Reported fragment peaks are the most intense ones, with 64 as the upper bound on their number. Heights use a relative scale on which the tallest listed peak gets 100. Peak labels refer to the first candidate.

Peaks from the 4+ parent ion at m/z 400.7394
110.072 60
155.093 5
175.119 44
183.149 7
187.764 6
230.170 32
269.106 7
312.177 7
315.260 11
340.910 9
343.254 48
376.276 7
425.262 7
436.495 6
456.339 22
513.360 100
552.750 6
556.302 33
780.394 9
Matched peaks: y1 +R 175.119, y2 +H 312.177, y3 +I 425.262, y4 +M 556.302, y6 +SH 780.394, b1 +[TMT6plex]-I 343.254, b2 +L 456.339, b3 +G 513.360, a1 315.260, internal-HM 269.106, H immonium 110.072, tag ion 230.170
Peptide: [TMT6plex]-ILGPIPSHMIHR (0.99)
Calculated monoisotopic mass: 1598.9282 Da | Bond coverage: 8 of 11 | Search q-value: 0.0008 | Species: Homo sapiens | Neutral mass: 1598.928 Da | Residues the ladder does not order: P4-P6, S7-H8

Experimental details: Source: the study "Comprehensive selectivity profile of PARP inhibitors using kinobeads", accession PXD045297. Sampled organism(s): Homo sapiens. Kinobeads competition pull-down with PARP inhibitors (olaparib, talazoparib, niraparib) in a lysate mix of human cell lines and placenta, in a 9-point dose-response with TMT quantification. The aim is to find kinase off-targets of each inhibitor. Sample conditions: material: lysate mix of HEK293, K-562, HepG2 cells and placenta; method: kinobeads pull-down, TMT labelled. For digestion, trypsin was used.